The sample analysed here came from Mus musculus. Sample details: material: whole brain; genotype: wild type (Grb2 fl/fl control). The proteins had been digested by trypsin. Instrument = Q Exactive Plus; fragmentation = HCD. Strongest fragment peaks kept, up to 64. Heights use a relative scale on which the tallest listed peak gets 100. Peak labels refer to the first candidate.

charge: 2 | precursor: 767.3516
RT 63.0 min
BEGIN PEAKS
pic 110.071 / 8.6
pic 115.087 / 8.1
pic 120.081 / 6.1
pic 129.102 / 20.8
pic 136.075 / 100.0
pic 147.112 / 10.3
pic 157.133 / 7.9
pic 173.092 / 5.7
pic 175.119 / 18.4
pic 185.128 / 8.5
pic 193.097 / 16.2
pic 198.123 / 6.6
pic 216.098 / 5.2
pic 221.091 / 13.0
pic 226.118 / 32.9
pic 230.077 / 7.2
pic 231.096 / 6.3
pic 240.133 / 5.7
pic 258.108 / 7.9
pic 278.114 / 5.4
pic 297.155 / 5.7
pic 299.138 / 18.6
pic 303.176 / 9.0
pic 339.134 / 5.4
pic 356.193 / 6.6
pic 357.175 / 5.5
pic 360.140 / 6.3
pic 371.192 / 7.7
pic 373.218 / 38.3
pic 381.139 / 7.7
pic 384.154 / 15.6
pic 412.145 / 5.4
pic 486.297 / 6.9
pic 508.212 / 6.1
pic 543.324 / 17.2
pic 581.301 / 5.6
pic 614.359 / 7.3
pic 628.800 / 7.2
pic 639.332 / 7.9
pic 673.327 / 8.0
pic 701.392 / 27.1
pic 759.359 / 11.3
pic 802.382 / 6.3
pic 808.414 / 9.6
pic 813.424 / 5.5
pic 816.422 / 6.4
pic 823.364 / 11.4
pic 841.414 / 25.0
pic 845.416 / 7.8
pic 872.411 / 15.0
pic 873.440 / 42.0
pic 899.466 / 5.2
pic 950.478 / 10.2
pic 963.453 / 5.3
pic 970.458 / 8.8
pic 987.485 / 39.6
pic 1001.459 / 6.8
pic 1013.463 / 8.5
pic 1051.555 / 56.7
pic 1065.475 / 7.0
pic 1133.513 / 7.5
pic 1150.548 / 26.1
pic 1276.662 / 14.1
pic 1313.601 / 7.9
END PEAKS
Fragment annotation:
- immonium Y, 136.075
- y1, 175.119
- a2, 193.097
- int. SAG, 216.098
- b2, 221.091
- int. YN, 278.114
- y3-NH3, 356.193
- y3, 373.218
- b3, 384.154
- y4, 486.297
- y5, 543.324
- y6, 614.359
- y7, 701.392
- y8, 816.422
- y9, 873.440
- y10-NH3, 970.458
- y10, 987.485
- y11-NH3, 1133.513
- y11, 1150.548
- y12, 1313.601
Candidate: GYYYNGDSAGLPTR (99%)
Modifications: none; Formula: C68H96N18O23; Calculated monoisotopic mass: 1532.6896 Da; Mass error: -0.6 ppm; Cleavages seen: 11 of 13; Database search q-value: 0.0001; From protein: Ubiquitin-like modifier-activating enzyme ATG7 (Atg7, Q9D906); Residues: 45-58